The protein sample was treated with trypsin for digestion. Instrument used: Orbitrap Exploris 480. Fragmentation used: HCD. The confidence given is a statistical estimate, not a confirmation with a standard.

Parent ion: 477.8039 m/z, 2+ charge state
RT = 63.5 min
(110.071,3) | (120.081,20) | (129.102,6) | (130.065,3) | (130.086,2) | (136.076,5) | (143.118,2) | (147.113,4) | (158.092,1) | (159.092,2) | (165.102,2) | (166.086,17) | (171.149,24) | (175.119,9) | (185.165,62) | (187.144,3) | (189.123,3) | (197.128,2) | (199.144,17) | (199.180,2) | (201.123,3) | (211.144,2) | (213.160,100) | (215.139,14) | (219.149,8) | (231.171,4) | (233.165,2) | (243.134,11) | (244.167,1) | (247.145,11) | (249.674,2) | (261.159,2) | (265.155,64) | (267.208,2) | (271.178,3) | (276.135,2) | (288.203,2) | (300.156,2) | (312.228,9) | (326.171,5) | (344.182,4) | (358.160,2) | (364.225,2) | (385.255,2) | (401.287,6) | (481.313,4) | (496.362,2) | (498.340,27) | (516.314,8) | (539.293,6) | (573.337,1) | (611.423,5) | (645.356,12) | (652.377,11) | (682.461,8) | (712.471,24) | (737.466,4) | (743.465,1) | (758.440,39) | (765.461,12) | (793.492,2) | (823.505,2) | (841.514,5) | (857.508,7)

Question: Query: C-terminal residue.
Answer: Arginine [R].

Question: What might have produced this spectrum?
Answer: LETIPLLR [0.99]

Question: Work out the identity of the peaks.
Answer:
y1-NH3 158.092
y1 175.119
a2 215.139
b2 243.134
y4^2 249.674
y2-NH3 271.178
y2 288.203
b3-H2O 326.171
b3 344.182
y3 401.287
y4-NH3 481.313
y4 498.340
y5 611.423
y6 712.471
y7-H2O 823.505
y7 841.514

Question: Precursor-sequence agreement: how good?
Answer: Compared with the calculated m/z (477.8028), the error amounts to +2.4 ppm.

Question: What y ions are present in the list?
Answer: y1, y2, y3, y4, y5, y6 and y7.